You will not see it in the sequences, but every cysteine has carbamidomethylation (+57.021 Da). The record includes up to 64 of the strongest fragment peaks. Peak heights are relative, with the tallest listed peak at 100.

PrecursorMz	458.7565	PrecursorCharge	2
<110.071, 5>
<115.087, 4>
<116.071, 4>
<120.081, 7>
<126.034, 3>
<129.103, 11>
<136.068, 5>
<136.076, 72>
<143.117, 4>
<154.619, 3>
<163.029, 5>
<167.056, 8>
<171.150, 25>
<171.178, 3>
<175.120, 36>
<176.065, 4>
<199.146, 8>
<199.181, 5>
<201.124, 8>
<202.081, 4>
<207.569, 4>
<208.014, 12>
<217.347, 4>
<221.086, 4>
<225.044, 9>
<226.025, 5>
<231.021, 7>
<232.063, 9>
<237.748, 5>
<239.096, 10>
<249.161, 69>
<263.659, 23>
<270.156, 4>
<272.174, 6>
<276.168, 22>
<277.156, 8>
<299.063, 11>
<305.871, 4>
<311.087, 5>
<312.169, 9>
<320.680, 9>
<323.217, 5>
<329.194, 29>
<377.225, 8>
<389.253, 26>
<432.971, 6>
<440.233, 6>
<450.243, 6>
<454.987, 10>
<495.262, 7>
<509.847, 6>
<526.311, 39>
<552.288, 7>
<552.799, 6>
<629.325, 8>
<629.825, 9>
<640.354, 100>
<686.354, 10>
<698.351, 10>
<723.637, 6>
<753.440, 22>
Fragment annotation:
* 175.120 = y1+ +R
* 276.168 = y2+ +T
* 389.253 = y3+ +I
* 526.311 = y4+ +H
* 263.659 = y4++
* 640.354 = y5+ +N
* 320.680 = y5++
* 753.440 = y6+ +L
* 377.225 = y6++
* 277.156 = b2+ +YL
* 312.169 = b5-H2O++
* 249.161 = a2+
* 450.243 = precursor-NH3++
* 110.071 = immonium H
* 136.076 = immonium Y
Putative IDs:
#1 YLNHITR (0.99)
Monoisotopic mass: 915.4926 Da; Mass error: +6.3 ppm; Share of listed intensity explained: 58%; Cleavages seen: 6 of 6; Protein: E3 ubiquitin-protein ligase SMURF2 (SMURF2, Q9HAU4); Location: 175-181; Measured neutral mass: 915.498 Da; Order not shown by the fragments: none

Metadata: The sample was obtained from Homo sapiens. Fragmented using HCD.